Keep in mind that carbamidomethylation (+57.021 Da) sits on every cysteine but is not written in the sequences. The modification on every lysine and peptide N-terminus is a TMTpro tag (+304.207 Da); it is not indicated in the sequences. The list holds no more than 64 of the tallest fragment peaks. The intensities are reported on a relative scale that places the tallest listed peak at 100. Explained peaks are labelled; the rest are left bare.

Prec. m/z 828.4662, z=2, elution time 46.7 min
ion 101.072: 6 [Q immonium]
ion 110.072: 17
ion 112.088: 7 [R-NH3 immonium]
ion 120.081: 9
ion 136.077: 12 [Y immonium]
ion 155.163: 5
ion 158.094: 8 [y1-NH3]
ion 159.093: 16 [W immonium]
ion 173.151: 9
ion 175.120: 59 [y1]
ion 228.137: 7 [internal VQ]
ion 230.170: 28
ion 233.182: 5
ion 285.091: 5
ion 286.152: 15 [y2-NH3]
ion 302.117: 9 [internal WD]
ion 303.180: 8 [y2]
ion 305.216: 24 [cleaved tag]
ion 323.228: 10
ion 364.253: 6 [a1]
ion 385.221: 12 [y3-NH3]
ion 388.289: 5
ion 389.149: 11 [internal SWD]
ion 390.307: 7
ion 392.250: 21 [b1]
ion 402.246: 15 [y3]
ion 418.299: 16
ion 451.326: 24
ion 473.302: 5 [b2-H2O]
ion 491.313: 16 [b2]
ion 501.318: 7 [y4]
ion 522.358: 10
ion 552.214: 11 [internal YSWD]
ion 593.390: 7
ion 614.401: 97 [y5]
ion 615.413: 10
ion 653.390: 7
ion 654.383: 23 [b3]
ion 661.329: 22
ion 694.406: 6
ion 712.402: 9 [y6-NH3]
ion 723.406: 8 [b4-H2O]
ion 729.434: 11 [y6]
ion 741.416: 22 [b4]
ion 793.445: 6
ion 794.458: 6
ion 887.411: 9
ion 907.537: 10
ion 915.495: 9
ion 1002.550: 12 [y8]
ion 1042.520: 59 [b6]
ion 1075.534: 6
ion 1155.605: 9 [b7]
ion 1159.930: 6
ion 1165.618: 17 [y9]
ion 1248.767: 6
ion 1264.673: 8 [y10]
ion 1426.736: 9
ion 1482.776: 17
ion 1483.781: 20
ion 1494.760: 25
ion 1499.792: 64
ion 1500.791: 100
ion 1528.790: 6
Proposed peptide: SVYSWDIVVQR
ID confidence: 90%
Next best: none close
Modifications: only the fixed ones | Chemical formula: C70[13C]7H119N17[15N]2O21 | Calculated mass: 1654.9003 Da | Precursor error: +10.6 ppm | Matched intensity: 53% | Bonds covered: 10 of 10 | Measured neutral mass: 1654.918 Da

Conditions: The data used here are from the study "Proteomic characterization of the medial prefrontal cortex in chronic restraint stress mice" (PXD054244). The analysed material came from Mus musculus. The sample: material: medial prefrontal cortex. Digestion protease: trypsin. Instrument: Orbitrap Fusion Lumos.